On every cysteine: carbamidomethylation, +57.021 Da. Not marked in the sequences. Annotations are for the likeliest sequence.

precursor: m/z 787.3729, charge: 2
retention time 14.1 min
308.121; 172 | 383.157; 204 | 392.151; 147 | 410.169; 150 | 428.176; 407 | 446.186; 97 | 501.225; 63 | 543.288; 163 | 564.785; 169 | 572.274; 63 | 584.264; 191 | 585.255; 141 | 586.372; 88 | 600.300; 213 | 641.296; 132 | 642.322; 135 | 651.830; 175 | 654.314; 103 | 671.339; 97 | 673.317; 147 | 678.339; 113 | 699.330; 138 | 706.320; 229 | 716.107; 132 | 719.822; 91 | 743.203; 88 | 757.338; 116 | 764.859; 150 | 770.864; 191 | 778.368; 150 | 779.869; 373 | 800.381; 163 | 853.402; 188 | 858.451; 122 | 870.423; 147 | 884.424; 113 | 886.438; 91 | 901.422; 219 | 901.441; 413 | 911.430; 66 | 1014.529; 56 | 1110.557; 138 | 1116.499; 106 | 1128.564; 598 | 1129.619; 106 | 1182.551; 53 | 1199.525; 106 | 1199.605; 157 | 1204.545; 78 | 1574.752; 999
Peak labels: 543.29: y5, 671.34: y6, 800.38: y7, 901.44: y8, 1014.53: y9, 1128.56: y10, 564.79: y10^2+, 1199.61: y11, 600.30: y11^2+, 446.19: b5, 673.32: b7, 654.31: y6-NH3, 884.42: y8-NH3, 1110.56: y10-H2O, 642.32: y12-NH3^2+, 428.18: b5-H2O, 757.34: b8-NH3, 778.37: precursor-H2O^2+
Best match: SDATANLTEQTASHK, secure, 99%
Molecular formula: C63H104N20O27
Calculated mass: 1572.7380 Da
Precursor mass error: -4.3 ppm
Share of listed intensity explained: 39%
Bond coverage: 7 of 14
Precursor neutral mass: 1572.731 Da
Order taken from the database: S1-T4, T11-K15

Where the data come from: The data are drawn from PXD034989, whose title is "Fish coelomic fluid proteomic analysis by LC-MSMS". Digestion: trypsin. The mass spectrometer was timsTOF Pro.